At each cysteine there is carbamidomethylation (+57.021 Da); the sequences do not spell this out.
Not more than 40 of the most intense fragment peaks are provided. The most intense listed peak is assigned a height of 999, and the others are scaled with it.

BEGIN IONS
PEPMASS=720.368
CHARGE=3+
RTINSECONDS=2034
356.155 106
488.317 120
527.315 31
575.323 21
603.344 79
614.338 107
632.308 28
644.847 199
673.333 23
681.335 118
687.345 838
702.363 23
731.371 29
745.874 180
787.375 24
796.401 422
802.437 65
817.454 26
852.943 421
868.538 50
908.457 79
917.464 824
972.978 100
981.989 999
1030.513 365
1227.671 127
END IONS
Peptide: VPEELTSDSLRDVDDISLR - confident, 99%
Modifications: none
Elemental formula: C90H151N25O36
Explained intensity: 87%
Bonds covered: 11 of 18
Residues the ladder does not order: S9-D12, V13-D14, I16-R19
Identified fragments: 488.317 (y4), 603.344 (y5), 817.454 (y7), 644.847 (y11²⁺), 702.363 (y12²⁺), 745.874 (y13²⁺), 796.401 (y14²⁺), 852.943 (y15²⁺), 917.464 (y16²⁺), 981.989 (y17²⁺), 1030.513 (y18²⁺), 687.345 (y18³⁺), 908.457 (y16-H2O²⁺), 972.978 (y17-H2O²⁺)

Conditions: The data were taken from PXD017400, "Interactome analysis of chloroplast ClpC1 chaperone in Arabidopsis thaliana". The sample derives from Arabidopsis thaliana. Conditions of this sample: material: rosette leaf, StrepTactin affinity eluate. Proteins were digested with trypsin. Spectra from Q Exactive.